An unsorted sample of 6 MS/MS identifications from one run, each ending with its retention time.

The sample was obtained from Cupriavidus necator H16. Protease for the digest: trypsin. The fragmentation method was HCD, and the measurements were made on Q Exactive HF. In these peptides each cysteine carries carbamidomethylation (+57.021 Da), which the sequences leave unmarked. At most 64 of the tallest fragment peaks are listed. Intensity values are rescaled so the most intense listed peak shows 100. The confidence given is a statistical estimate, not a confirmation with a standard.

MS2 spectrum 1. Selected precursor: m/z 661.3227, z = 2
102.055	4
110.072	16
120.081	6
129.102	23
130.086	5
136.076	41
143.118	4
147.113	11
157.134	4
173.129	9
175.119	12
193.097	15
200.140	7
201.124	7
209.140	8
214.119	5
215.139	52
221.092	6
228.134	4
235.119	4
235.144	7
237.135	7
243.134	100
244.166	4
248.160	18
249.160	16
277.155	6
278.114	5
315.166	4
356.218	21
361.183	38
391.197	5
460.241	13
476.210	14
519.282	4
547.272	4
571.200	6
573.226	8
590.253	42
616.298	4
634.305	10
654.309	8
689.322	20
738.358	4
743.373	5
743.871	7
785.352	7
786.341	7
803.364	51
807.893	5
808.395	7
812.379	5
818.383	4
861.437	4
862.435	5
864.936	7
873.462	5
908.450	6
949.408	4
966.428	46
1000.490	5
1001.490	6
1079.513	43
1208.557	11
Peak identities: 102.055 is imm(E) | 136.076 is imm(Y) | 175.119 is y1 | 214.119 is NV internal | 215.139 is a2 | 243.134 is b2 | 249.160 is LY-CO internal | 277.155 is LY internal | 278.114 is YN internal | 356.218 is b3 | 361.183 is y3 | 391.197 is LYN internal | 476.210 is y4 | 519.282 is b4 | 573.226 is y5-NH3 | 590.253 is y5 | 616.298 is b5-NH3 | 689.322 is y6 | 785.352 is y7-H2O | 786.341 is y7-NH3 | 803.364 is y7 | 949.408 is y8-NH3 | 966.428 is y8 | 1079.513 is y9 | 1208.557 is y10
What it could be:
1. IELYNVNN[Deamidated]GER	0.99
Elution time: 35.1 minutes

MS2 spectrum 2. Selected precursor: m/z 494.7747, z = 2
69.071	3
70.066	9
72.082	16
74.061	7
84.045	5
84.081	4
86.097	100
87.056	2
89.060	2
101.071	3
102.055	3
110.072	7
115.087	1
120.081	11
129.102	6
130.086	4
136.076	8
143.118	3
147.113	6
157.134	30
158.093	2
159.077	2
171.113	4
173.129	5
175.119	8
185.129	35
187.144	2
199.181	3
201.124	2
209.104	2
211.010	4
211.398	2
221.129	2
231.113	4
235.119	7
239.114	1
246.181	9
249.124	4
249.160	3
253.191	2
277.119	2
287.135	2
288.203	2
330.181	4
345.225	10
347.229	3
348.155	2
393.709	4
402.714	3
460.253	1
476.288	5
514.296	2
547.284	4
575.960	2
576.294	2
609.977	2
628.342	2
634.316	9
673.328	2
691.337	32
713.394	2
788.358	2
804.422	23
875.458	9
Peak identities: 86.097 is imm(L/I) | 143.118 is LG-CO internal | 157.134 is a2 | 158.093 is y1-NH3 | 171.113 is LG internal | 175.119 is y1 | 185.129 is b2 | 288.203 is y2 | 345.225 is y3 | 393.709 is y8-H2O²⁺ | 402.714 is y8²⁺ | 460.253 is y4 | 547.284 is y5 | 634.316 is y6 | 673.328 is y7-H2O | 691.337 is y7 | 804.422 is y8 | 875.458 is y9
What it could be:
1. IALGSSDGLR	0.99
Elution time: 31.2 minutes

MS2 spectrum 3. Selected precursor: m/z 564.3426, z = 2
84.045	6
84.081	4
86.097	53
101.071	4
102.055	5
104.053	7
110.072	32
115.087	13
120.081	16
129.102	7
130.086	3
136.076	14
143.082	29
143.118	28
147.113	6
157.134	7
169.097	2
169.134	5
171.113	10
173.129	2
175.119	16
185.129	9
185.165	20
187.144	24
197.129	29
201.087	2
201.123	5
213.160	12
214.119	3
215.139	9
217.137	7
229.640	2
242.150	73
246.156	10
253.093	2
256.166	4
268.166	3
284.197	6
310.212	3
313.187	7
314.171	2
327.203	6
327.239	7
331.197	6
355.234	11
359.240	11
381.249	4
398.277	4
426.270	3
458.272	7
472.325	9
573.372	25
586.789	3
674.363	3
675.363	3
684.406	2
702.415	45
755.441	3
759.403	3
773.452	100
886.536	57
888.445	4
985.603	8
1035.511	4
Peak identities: 84.045 is imm(E-H2O) | 86.097 is imm(L/I) | 102.055 is imm(E) | 115.087 is a2 | 143.082 is b2 | 143.118 is AV-CO internal | 157.134 is LA-CO internal | 171.113 is AV internal | 175.119 is y1 | 185.129 is LA internal | 185.165 is VL-CO internal | 187.144 is TL-CO internal | 197.129 is TL-H2O internal | 201.087 is AE internal | 213.160 is VL internal | 215.139 is TL internal | 242.150 is b3 | 246.156 is y2 | 284.197 is AVL internal | 314.171 is LAE internal | 327.239 is a4 | 355.234 is b4 | 359.240 is y3 | 398.277 is a5 | 426.270 is b5 | 472.325 is y4 | 573.372 is y5 | 684.406 is y6-H2O | 702.415 is y6 | 755.441 is y7-H2O | 773.452 is y7 | 886.536 is y8 | 985.603 is y9
What it could be:
1. AAVLAETLIAR	0.99
Elution time: 44.5 minutes

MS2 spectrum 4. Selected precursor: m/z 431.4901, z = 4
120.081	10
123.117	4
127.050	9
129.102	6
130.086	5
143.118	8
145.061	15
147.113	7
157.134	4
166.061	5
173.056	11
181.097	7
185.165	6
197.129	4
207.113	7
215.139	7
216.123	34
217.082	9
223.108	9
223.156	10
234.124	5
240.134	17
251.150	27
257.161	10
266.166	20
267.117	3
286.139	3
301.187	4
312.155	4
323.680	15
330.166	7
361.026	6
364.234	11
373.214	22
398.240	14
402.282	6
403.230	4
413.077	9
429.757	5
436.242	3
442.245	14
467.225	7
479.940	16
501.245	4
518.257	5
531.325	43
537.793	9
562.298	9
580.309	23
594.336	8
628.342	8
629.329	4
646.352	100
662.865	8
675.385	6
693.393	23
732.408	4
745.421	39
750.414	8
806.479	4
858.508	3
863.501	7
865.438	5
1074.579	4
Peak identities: 129.102 is y1-H2O | 130.086 is y1-NH3 | 145.061 is a2 | 147.113 is y1 | 173.056 is b2 | 216.123 is y5³⁺ | 217.082 is SE internal | 223.156 is LH-CO internal | 251.150 is LH internal | 257.161 is y4-H2O²⁺ | 266.166 is y4²⁺ | 286.139 is b3 | 312.155 is ISE-H2O internal | 323.680 is y5²⁺ | 330.166 is ISE internal | 364.234 is LLH internal | 373.214 is y6²⁺ | 402.282 is y3 | 429.757 is y7²⁺ | 442.245 is y11³⁺ | 467.225 is HISE internal | 479.940 is y12³⁺ | 531.325 is y4 | 537.793 is y9²⁺ | 594.336 is y10²⁺ | 628.342 is y5-H2O | 629.329 is y5-NH3 | 646.352 is y5 | 662.865 is y11²⁺ | 745.421 is y6 | 858.508 is y7 | 865.438 is b8 | 1074.579 is y9
What it could be:
1. DGLLHISEIVN[Deamidated]ERVK	0.99
Elution time: 43.5 minutes

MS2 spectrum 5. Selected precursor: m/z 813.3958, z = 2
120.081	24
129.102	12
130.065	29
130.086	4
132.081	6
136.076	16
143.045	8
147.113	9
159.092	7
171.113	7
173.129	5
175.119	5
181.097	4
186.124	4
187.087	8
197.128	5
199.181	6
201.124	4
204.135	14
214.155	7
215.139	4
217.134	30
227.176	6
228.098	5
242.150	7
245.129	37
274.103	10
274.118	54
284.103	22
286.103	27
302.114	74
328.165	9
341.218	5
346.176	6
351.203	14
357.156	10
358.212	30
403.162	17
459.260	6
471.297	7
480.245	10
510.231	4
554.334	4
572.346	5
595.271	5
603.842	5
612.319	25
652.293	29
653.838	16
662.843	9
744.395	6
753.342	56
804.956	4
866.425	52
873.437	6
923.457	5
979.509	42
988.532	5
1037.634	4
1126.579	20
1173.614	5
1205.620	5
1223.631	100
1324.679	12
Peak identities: 120.081 is imm(F) | 129.102 is y1-H2O | 130.086 is y1-NH3 | 147.113 is y1 | 159.092 is imm(W) | 186.124 is y2-H2O | 197.128 is LT-H2O internal | 199.181 is LL-CO internal | 204.135 is y2 | 215.139 is LT internal | 217.134 is PF-CO internal | 227.176 is LL internal | 245.129 is PF internal | 274.103 is TGD internal | 274.118 is a2 | 284.103 is b2-H2O | 302.114 is b2 | 328.165 is TPF-H2O internal | 346.176 is TPF internal | 351.203 is y3 | 358.212 is PFL internal | 403.162 is b3 | 459.260 is TPFL internal | 471.297 is PFLL internal | 480.245 is y4 | 572.346 is PFLLT internal | 595.271 is y5 | 612.319 is y11²⁺ | 652.293 is y6 | 653.838 is y12-H2O²⁺ | 662.843 is y12²⁺ | 753.342 is y7 | 866.425 is y8 | 979.509 is y9 | 1126.579 is y10 | 1205.620 is y11-H2O | 1223.631 is y11 | 1324.679 is y12
What it could be:
1. DWTPFLLTGDEFGK	0.99
Elution time: 67.6 minutes

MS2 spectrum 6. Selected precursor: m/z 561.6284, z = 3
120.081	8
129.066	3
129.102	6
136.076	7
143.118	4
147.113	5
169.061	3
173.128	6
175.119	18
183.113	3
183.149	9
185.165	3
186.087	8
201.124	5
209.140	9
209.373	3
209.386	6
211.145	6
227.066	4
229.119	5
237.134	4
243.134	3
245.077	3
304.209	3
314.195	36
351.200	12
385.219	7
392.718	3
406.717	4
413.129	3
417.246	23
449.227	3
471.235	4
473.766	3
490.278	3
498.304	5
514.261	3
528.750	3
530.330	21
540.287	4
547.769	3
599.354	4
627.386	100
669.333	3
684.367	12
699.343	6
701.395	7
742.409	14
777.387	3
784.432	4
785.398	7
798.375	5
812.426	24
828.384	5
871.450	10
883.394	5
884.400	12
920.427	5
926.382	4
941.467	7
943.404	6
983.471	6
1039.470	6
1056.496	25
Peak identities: 175.119 is y1 | 183.149 is PL-CO internal | 186.087 is GQ internal | 201.124 is a2 | 211.145 is PL internal | 227.066 is ED-H2O internal | 229.119 is b2 | 243.134 is IE internal | 245.077 is ED internal | 314.195 is y5²⁺ | 385.219 is b3 | 406.717 is b7²⁺ | 417.246 is y3 | 471.235 is b8²⁺ | 498.304 is b4 | 514.261 is N[Deamidated]RIE internal | 528.750 is b9²⁺ | 530.330 is y4 | 627.386 is y5 | 684.367 is b6 | 742.409 is y6 | 784.432 is a7 | 785.398 is y13²⁺ | 812.426 is b7 | 871.450 is y7 | 941.467 is b8 | 1039.470 is b9-NH3 | 1056.496 is b9
What it could be:
1. IN[Deamidated]RIEGQEDPLLER	0.99
Elution time: 34.3 minutes